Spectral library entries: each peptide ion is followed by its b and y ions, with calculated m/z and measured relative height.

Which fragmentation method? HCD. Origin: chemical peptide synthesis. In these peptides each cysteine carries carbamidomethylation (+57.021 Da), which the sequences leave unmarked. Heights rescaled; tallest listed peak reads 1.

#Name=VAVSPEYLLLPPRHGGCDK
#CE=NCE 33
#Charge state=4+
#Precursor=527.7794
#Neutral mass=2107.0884
[147.113,0.101] = y1
[171.113,0.128] = b2
[270.181,0.032] = b3
[341.831,0.056] = y9^3
[357.213,0.051] = b4
[379.526,0.019] = y10^3
[415.190,0.021] = y7^2
[463.717,0.097] = y8^2
[509.270,0.022] = y13^3
[512.243,1.000] = y9^2
[536.213,0.016] = y5
[552.284,0.021] = y14^3
[568.785,0.347] = y10^2
[583.309,0.086] = b6
[584.635,0.117] = y15^3
[613.645,0.017] = y16^3
[616.326,0.047] = b17^3
[625.327,0.227] = y11^2
[681.869,0.149] = y12^2
[746.372,0.108] = b7
[763.401,0.100] = y13^2
[827.922,0.043] = y14^2
[829.373,0.018] = y7
[859.456,0.070] = b8
[876.448,0.047] = y15^2
[926.426,0.077] = y8
[1023.479,0.260] = y9
[1136.563,0.024] = y10

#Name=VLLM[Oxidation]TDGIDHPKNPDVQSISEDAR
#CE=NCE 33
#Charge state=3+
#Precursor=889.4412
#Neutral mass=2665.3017
[175.119,0.136] = y1
[213.160,0.789] = b2
[246.156,1.000] = y2
[326.244,0.238] = b3
[361.183,0.081] = y3
[473.279,0.075] = b4
[490.226,0.031] = y4
[577.258,0.237] = y5
[608.794,0.086] = y11^2
[689.354,0.039] = b6
[690.342,0.147] = y6
[729.863,0.032] = y13^2
[777.374,0.372] = y7
[778.389,0.302] = y14^2
[846.919,0.201] = y15^2
[904.432,0.085] = y16^2
[905.432,0.371] = y8
[989.485,0.326] = y18^2
[1004.501,0.374] = y9
[1046.998,0.123] = y19^2
[1097.522,0.320] = y20^2
[1111.545,0.040] = b10
[1119.528,0.075] = y10
[1171.040,0.149] = y21^2
[1216.580,0.521] = y11
[1227.582,0.085] = y22^2
[1330.623,0.219] = y12
[1458.718,0.055] = y13
[1555.771,0.292] = y14

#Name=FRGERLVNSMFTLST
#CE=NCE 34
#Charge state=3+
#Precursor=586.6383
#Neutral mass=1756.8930
[120.066,1.000] = y1
[207.098,0.234] = y2
[530.288,0.264] = b9^2
[595.809,0.304] = b10^2
[669.343,0.394] = b11^2
[719.867,0.675] = b12^2
[776.409,0.388] = b13^2
[786.370,0.262] = y7
[819.925,0.170] = b14^2

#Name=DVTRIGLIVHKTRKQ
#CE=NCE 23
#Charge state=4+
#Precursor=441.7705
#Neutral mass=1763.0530
[147.076,0.010] = y1
[215.103,0.061] = b2
[236.629,0.005] = b4^2
[299.519,0.004] = y7^3
[321.682,0.007] = b6^2
[330.711,0.005] = y5^2
[374.908,0.005] = y9^3
[378.224,0.005] = b7^2
[393.916,0.003] = y10^3
[399.241,0.017] = y6^2
[445.270,0.026] = b12^3
[448.775,0.032] = y7^2
[472.251,0.013] = b4
[483.644,0.019] = y12^3
[505.317,0.038] = y8^2
[517.326,1.000] = y13^3
[550.349,0.021] = y14^3
[561.859,0.021] = y9^2
[590.370,0.038] = y10^2
[642.357,0.009] = b6
[660.415,0.004] = y5
[755.441,0.010] = b7

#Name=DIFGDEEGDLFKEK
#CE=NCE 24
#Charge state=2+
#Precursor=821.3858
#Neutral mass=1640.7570
[147.113,0.139] = y1
[229.118,0.313] = b2
[276.155,0.113] = y2
[376.187,0.074] = b3
[404.250,0.081] = y3
[433.208,0.051] = b4
[551.319,0.049] = y4
[633.796,0.139] = y11^2
[664.403,0.046] = y5
[707.330,1.000] = y12^2
[763.872,0.106] = y13^2
[836.451,0.149] = y7
[965.494,0.110] = y8
[1094.536,0.096] = y9
[1209.563,0.097] = y10
[1266.585,0.240] = y11
[1413.653,0.149] = y12

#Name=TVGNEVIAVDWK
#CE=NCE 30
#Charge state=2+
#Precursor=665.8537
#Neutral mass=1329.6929
[147.113,0.108] = y1
[201.123,1.000] = b2
[258.145,0.013] = b3
[333.192,0.068] = y2
[372.188,0.005] = b4
[448.219,0.047] = y3
[501.230,0.010] = b5
[547.287,0.020] = y4
[565.796,0.011] = y10^2
[600.299,0.004] = b6
[618.325,0.075] = y5
[731.409,0.080] = y6
[830.477,0.053] = y7
[959.520,0.021] = y8
[1073.563,0.010] = y9
[1130.584,0.282] = y10

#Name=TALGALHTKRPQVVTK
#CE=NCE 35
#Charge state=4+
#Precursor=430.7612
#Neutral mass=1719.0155
[147.113,0.304] = y1
[173.092,0.640] = b2
[248.160,0.310] = y2
[286.176,0.017] = b3
[347.229,0.064] = y3
[398.575,0.222] = y10^3
[414.259,0.025] = y7^2
[436.270,0.148] = y11^3
[446.297,0.015] = y4
[459.949,0.171] = y12^3
[478.306,0.082] = y8^2
[478.956,1.000] = y13^3
[516.651,0.914] = y14^3
[525.311,0.018] = b15^3
[525.314,0.018] = b10^2
[528.830,0.382] = y9^2
[540.330,0.074] = y15^3
[597.359,0.648] = y10^2
[637.870,0.022] = b12^2
[653.901,0.324] = y11^2
[664.378,0.020] = b7
[671.409,0.073] = y6
[689.420,0.154] = y12^2
[717.931,0.999] = y13^2
[736.938,0.027] = b14^2
[774.473,0.021] = y14^2
[827.510,0.041] = y7
[955.605,0.044] = y8
[1056.652,0.067] = y9
[1193.711,0.025] = y10

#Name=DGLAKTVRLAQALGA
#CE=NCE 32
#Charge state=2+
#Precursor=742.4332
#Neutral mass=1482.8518
[147.076,0.111] = y2
[173.056,0.036] = b2
[260.160,0.128] = y3
[286.140,0.547] = b3
[331.198,0.046] = y4
[357.177,0.212] = b4
[459.256,0.049] = y5
[485.272,0.046] = b5
[513.309,0.092] = b10^2
[564.348,0.074] = y11^2
[577.338,0.503] = b11^2
[586.320,0.066] = b6
[599.867,0.045] = y12^2
[612.857,1.000] = b12^2
[669.399,0.440] = b13^2
[684.920,0.146] = y14^2
[697.909,0.220] = b14^2
[799.478,0.114] = y8
[898.547,0.132] = y9
[999.595,0.639] = y10
[1025.610,0.143] = b10
[1127.690,0.317] = y11
[1153.669,0.114] = b11
[1198.727,0.192] = y12
[1224.706,0.186] = b12

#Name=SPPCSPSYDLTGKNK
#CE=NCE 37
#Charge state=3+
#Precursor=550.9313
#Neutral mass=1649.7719
[147.113,0.106] = y1
[185.092,0.750] = b2
[261.156,0.523] = y2
[274.164,0.135] = y5^2
[282.145,0.081] = b3
[330.706,0.083] = y6^2
[388.219,0.039] = y7^2
[389.251,0.106] = y3
[442.175,0.255] = b4
[446.272,0.654] = y4
[529.208,0.338] = b5
[547.320,1.000] = y5
[561.793,0.236] = y10^2
[605.309,0.104] = y11^2
[626.260,0.241] = b6
[660.404,0.456] = y6
[685.324,0.093] = y12^2
[713.292,0.167] = b7
[733.851,0.248] = y13^2
[775.431,0.455] = y7
[938.494,0.196] = y8
[991.383,0.092] = b9
[1025.526,0.173] = y9
[1122.579,0.677] = y10
[1209.611,0.423] = y11
[1369.642,0.098] = y12

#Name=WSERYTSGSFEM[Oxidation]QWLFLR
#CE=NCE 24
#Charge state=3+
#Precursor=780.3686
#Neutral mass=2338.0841
[175.119,0.417] = y1
[288.203,0.443] = y2
[412.190,0.020] = b6^2
[431.750,0.034] = y6^2
[435.271,1.000] = y3
[505.268,0.183] = y7^2
[527.733,0.035] = b9^2
[548.355,0.646] = y4
[559.262,0.040] = b4
[569.789,0.133] = y8^2
[601.267,0.071] = b10^2
[643.324,0.166] = y9^2
[665.789,0.418] = b11^2
[686.840,0.076] = y10^2
[722.326,0.034] = b5
[734.435,0.654] = y5
[739.306,0.207] = b12^2
[758.866,0.091] = y12^2
[803.336,0.281] = b13^2
[823.373,0.102] = b6
[862.493,0.432] = y6
[896.375,0.354] = b14^2
[910.405,0.071] = b7
[952.917,0.374] = b15^2
[1009.529,0.303] = y7
[1026.451,0.113] = b16^2
[1054.459,0.200] = b9
[1077.010,0.081] = y17^2
[1082.994,0.134] = b17^2
[1138.571,0.178] = y8
[1201.527,0.157] = b10
[1285.640,0.065] = y9
[1330.570,0.157] = b11

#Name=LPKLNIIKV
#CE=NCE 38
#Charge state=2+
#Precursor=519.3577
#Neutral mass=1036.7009
[118.086,0.073] = y1
[211.144,0.102] = b2
[246.181,0.673] = y2
[339.239,0.191] = b3
[359.265,0.100] = y3
[414.289,0.051] = y7^2
[452.323,0.123] = b4
[462.816,0.247] = y8^2
[472.349,0.050] = y4
[566.366,0.738] = b5
[586.392,0.086] = y5
[679.450,1.000] = b6
[699.476,0.190] = y6
[792.534,0.167] = b7
[827.571,0.243] = y7
[924.624,0.153] = y8